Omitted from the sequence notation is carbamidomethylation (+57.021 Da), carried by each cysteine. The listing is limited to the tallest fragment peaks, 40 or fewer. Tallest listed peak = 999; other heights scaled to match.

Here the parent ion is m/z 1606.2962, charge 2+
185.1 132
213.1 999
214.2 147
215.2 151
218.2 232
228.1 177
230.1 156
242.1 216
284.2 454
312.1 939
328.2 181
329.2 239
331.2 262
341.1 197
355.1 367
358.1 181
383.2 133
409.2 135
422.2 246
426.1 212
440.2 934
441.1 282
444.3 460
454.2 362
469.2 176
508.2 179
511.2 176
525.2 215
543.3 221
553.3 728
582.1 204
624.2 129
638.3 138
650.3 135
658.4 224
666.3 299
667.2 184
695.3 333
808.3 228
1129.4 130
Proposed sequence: AAPDVQLLMNDSQNDQSKQNDQIDVLLAK (90%)
PTMs: none | Precursor mass error: -1.5 ppm | Protein: D-galactose/methyl-galactoside binding periplasmic protein MglB (mglB, P0AEE5) | Taxon: Escherichia coli | Residues the ladder does not order: A1-D4, M9-I23, A28-K29
Fragment assignments: 218.2: y2 | 331.2: y3 | 355.1: b4 | 426.1: a5 | 444.3: y4 | 454.2: b5 | 525.2: y5-H2O | 543.3: y5 | 582.1: b6 | 658.4: y6 | 695.3: b7 | 808.3: b8

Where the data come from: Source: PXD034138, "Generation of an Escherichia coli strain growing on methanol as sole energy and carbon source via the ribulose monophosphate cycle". The sample analysed here came from Escherichia coli. Recorded for this sample: material: cells. Digestion protease: trypsin. Instrument used: Orbitrap Fusion Lumos. Low-resolution MS/MS; allow 0.5 m/z on fragment masses.